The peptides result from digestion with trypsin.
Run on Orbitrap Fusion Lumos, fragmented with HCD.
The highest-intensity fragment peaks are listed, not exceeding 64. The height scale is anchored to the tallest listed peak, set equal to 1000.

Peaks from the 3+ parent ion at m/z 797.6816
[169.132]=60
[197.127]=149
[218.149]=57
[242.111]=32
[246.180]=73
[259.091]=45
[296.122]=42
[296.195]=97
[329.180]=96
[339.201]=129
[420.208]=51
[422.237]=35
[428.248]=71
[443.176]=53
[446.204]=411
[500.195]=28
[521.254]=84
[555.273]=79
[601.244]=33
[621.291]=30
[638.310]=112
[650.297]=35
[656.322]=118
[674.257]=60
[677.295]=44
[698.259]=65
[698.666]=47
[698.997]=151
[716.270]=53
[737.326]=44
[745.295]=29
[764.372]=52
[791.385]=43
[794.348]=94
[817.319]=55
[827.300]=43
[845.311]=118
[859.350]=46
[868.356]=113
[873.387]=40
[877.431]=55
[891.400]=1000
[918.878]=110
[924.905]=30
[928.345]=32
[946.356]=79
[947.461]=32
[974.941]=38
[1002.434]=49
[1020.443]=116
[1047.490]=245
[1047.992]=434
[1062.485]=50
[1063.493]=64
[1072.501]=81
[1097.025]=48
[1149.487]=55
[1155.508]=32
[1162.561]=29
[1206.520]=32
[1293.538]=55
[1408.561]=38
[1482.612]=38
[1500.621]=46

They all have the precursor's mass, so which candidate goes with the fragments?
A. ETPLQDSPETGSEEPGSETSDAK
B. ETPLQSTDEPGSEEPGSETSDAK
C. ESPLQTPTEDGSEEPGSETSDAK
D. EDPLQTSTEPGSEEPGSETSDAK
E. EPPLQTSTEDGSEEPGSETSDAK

Pick C, ESPLQTPTEDGSEEPGSETSDAK.

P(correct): 0.99
Fragment annotation: y9 at 891.400; y9^2+ at 446.204; PLQ internal at 339.201; b6 at 656.322; y10 at 1020.443; y17^2+ at 868.356; b6-H2O at 638.310; y18^2+ at 918.878; y8 at 794.348; y5 at 521.254; b5 at 555.273; y2 at 218.149; y13 at 1293.538; y11 at 1149.487; PTED internal at 443.176; y4 at 420.208; y10-H2O at 1002.434; y17-H2O^2+ at 859.350; b14 at 1500.621; EE internal at 259.091; y7 at 737.326; b3-H2O at 296.122; y9-H2O at 873.387; y14 at 1408.561; b14-H2O at 1482.612; y6 at 650.297; b11 at 1155.508; PGS internal at 242.111; PTEDG internal at 500.195